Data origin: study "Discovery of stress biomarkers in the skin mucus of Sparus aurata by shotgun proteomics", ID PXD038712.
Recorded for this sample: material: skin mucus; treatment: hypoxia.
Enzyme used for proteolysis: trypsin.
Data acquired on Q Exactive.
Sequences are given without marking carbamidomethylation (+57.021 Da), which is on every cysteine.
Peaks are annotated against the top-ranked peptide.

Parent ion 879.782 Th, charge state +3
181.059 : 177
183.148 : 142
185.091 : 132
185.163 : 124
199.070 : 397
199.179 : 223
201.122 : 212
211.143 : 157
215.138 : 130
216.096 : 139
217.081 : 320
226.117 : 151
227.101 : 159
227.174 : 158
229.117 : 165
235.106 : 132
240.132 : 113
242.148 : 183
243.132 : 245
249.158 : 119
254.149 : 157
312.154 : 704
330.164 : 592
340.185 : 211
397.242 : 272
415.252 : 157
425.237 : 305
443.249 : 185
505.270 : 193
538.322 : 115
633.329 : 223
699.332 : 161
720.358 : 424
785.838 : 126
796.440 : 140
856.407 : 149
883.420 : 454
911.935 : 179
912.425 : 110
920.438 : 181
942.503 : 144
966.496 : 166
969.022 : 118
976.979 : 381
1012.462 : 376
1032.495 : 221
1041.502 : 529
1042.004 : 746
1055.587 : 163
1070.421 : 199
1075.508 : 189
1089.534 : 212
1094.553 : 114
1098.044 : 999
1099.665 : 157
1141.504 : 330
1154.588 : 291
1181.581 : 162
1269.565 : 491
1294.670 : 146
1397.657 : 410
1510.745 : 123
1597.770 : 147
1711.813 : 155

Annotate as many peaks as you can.
199.070 b2-H2O, 199.179 int(LI-CO), 201.122 int(SL), 215.138 int(IE-CO), 216.096 int(SQ), 217.081 b2, 227.174 int(LI), 242.148 int(LQ), 243.132 int(IE), 312.154 b3-H2O, 330.164 b3, 415.252 a4, 425.237 b4-H2O, 443.249 b4, 505.270 y4, 538.322 b5-H2O, 633.329 y5, 699.332 y11^2, 720.358 y6, 856.407 y14^2, 883.420 y7, 911.935 y15-NH3^2, 920.438 y15^2, 976.979 y16^2, 1012.462 y8, 1032.495 y17-H2O^2, 1041.502 y17^2, 1042.004 y17^2 M+1, 1089.534 y18-NH3^2, 1098.044 y18^2, 1141.504 y9, 1154.588 y19^2, 1181.581 b20^2, 1269.565 y10, 1397.657 y11, 1510.745 y12, 1597.770 y13, 1711.813 y14

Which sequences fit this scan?
ESLIIELQNSIKQEEYSQTQTR
Estimated probability: 99%
Other candidates: none

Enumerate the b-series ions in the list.
b2, b3, b4 and b20.